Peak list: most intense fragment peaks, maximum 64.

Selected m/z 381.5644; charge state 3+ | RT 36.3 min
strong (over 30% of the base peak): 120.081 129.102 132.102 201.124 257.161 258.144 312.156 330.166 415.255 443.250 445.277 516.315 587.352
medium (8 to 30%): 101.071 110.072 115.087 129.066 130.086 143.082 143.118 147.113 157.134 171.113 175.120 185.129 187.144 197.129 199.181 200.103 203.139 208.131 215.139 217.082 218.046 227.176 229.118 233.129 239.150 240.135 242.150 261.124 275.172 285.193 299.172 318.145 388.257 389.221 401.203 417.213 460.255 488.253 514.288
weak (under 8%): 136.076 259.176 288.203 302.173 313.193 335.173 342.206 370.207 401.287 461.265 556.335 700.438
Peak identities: 330.166 -> b(3)+ | 445.277 -> y(4)+ | 516.315 -> y(5)+ | 258.144 -> y(2)-NH3+ | 312.156 -> b(3)-H2O+ | 587.352 -> y(6)+ | 201.124 -> internal-DI-CO | 415.255 -> a(4)+ | 129.102 -> y(1)-H2O+ | 443.250 -> b(4)+ | 257.161 -> y(2)-H2O+ | 275.172 -> y(2)+ | 115.087 -> internal-AA-CO | 147.113 -> y(1)+ | 242.150 -> internal-LQ | 101.071 -> Imm-Q | 197.129 -> b(2)-H2O+ | 215.139 -> b(2)+ | 143.118 -> internal-GL-CO | 143.082 -> internal-AA | 130.086 -> y(1)-NH3+ | 171.113 -> internal-GL | 217.082 -> internal-TD | 200.103 -> internal-AAG | 227.176 -> internal-IL | 388.257 -> y(3)+ | 187.144 -> a(2)+ | 157.134 -> internal-LA-CO | 185.129 -> internal-LA | 229.118 -> internal-DI | 299.172 -> internal-GLQ | 129.066 -> internal-AG | 199.181 -> internal-IL-CO | 342.206 -> y(7)-NH3++ | 700.438 -> y(7)+ | 556.335 -> b(5)+ | 302.173 -> a(3)+ | 370.207 -> internal-AGLQ
Proposed sequence: LTDILAAGLQK (0.99)
Precursor error: +0.6 ppm | Explained intensity: 74% | Measured neutral mass: 1141.671 Da | Order not shown by the fragments: L1-T2

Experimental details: Enzyme: trypsin. Source instrument: Q Exactive.